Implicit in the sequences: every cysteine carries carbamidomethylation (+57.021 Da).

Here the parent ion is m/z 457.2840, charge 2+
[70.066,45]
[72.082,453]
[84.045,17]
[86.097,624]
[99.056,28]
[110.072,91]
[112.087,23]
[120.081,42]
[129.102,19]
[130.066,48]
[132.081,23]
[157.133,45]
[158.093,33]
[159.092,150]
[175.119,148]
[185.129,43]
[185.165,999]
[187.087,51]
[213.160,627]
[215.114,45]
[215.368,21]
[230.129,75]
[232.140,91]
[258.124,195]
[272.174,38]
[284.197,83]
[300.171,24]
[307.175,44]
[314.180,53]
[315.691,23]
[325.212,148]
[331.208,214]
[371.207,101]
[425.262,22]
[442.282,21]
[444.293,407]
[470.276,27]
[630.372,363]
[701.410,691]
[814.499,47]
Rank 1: VLAWIVGR, 99%
Molecular formula: C44H72N12O9
Monoisotopic mass: 912.5545 Da
Matched intensity: 91%
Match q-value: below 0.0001
Protein: Phosphoenolpyruvate carboxykinase [GTP] (pckG, Q0RCJ7)
Organism: Frankia alni
Observed mass: 912.553 Da
Assignments: 175.119 is y1, 232.140 is y2, 331.208 is y3, 444.293 is y4, 630.372 is y5, 315.691 is y5 2+, 701.410 is y6, 814.499 is y7, 213.160 is b2, 284.197 is b3, 470.276 is b4, 158.093 is y1-NH3, 215.114 is y2-NH3, 314.180 is y3-NH3, 307.175 is y5-NH3 2+, 185.165 is a2, 442.282 is a4, 157.133 is int. LA-CO, 185.129 is int. LA, 230.129 is int. AW-CO, 258.124 is int. AW, 272.174 is int. WI-CO, 300.171 is int. WI, 371.207 is int. LAW, 72.082 is Imm-V, 86.097 is Imm-L/I, 112.087 is Imm-R-NH3, 159.092 is Imm-W

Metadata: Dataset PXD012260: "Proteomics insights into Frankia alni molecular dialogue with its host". The sample was sourced from Frankia alni ACN14a. Experimental condition: strain: ACN14a. The peptides come from proteins digested with trypsin. The data come from Q Exactive.